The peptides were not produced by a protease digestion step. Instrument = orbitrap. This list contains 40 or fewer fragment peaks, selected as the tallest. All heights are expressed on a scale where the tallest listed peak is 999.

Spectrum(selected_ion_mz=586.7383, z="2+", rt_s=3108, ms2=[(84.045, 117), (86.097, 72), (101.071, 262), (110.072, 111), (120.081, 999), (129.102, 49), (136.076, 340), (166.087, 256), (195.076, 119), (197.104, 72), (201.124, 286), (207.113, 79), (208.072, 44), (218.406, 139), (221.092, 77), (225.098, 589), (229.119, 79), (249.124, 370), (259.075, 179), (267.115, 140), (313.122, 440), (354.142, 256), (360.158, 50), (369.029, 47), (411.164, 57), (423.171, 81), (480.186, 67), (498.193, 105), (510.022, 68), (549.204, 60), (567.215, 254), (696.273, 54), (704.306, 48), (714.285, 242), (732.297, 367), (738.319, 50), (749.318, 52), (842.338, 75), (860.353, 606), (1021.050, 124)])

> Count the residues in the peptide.
10 residues.

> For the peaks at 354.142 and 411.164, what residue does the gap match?
gap=57.022; residue=glycine (G); residue mass=57.021

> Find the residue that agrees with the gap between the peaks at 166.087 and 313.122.
The gap comes to 147.035. The residue that fits is methionine (M) with oxidation, residue mass 147.035.

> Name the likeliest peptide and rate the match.
SHEGSSFQM[Oxidation]F
Match confidence: high, 99%

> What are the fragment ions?
imm F 120.081
b8 860.353
b2 225.098
y2 313.122
y2-CH4SO 249.124
b7 732.297
imm Q 101.071
y1 166.087
b3 354.142
b6-H2O 567.215
b7-H2O 714.285
imm E-H2O 84.045
imm H 110.072
b5 498.193
y3-H2O 423.171
b8-H2O 842.338
a2 197.104
b5-H2O 480.186
b4 411.164

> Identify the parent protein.
Melanotransferrin (MELTF, P08582), residues 304 to 313.